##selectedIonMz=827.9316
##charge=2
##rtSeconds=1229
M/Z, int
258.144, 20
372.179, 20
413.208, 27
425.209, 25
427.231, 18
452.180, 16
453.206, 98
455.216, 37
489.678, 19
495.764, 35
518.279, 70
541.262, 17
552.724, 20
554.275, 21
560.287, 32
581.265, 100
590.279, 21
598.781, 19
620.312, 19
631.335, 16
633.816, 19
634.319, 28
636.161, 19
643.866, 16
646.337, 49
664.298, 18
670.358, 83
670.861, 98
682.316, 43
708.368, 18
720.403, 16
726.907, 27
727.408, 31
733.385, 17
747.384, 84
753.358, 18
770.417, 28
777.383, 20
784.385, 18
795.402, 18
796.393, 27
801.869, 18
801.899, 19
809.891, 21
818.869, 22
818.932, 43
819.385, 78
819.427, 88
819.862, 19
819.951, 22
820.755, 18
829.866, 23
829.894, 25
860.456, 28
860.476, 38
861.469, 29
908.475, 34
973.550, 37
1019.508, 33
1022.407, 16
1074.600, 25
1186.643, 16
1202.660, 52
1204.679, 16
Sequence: DSLHQTILTQELEK
How sure: 0.99
Molecular formula: C71H119N19O26
Monoisotopic mass: 1653.8574 Da
Explained intensity: 58%
Protein: Pericentrin (PCNT, O95613)
Protein positions: 1005-1018
Organism: Homo sapiens
Neutral mass: 1653.849 Da
Stretches of unproven order: L12-K14
Peak identities: 518.279 y(4), 646.337 y(5), 747.384 y(6), 860.476 y(7), 973.550 y(8), 1074.600 y(9), 1202.660 y(10), 670.358 y(11)^2+, 726.907 y(12)^2+, 770.417 y(13)^2+, 453.206 b(4), 581.265 b(5), 682.316 b(6), 795.402 b(7), 908.475 b(8), 633.816 b(11)^2+, 258.144 y(2)-18, 664.298 b(6)-18, 777.383 b(7)-18, 560.287 b(10)-18^2+, 425.209 a(4), 818.932 p-18^2+, 819.427 p-17^2+, 634.319 b(11)^2+ 13C, 670.861 y(11)^2+ 13C, 727.408 y(12)^2+ 13C

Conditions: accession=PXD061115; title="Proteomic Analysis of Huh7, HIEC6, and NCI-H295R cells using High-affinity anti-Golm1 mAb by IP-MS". Taxon: Homo sapiens. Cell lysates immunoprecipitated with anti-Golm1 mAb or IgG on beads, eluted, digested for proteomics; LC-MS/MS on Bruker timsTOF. Sample details: strain: HIEC-6; treatment: control IgG pull-down; extract: immunoprecipitation. The digest was prepared with trypsin. Mass spectrometer used: Bruker Daltonics timsTOF series.